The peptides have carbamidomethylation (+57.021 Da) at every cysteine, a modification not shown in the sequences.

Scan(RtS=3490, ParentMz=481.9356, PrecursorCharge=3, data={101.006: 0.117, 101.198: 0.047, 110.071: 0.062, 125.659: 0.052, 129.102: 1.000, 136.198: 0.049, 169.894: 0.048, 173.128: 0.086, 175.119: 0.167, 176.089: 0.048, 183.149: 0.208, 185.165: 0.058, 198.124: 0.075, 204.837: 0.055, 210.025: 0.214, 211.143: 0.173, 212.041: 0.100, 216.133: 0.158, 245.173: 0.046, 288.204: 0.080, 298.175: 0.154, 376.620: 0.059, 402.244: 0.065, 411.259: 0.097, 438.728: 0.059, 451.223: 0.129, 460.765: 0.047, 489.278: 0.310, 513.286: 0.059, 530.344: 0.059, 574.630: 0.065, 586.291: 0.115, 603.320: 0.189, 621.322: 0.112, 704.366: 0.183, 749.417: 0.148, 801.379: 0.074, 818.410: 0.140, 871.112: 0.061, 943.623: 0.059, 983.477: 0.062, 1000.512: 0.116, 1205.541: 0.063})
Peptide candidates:
- SKPLSLNTNSNLR, probability 98%
Mods: none
Calculated monoisotopic mass: 1442.7841 Da
Share of listed intensity explained: 36%
Precursor neutral mass: 1442.785 Da
Order taken from the database: S1-K2, P3-L6
Fragment ions: [(175.119, "y1"), (198.124, "b2-H2O"), (216.133, "b2"), (288.204, "y2"), (298.175, "int(PLS)"), (402.244, "y3"), (411.259, "int(PLSL)"), (489.278, "y4"), (586.291, "y5-NH3"), (603.320, "y5"), (704.366, "y6"), (801.379, "y7-NH3"), (818.410, "y7"), (1000.512, "y9-H2O")]

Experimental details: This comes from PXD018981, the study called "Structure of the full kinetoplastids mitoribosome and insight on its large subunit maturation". Organisms in this study: Leishmania tarentolae and Trypanosoma cruzi cruzi. The proteins underwent trypsin digestion. Instrument | Q Exactive.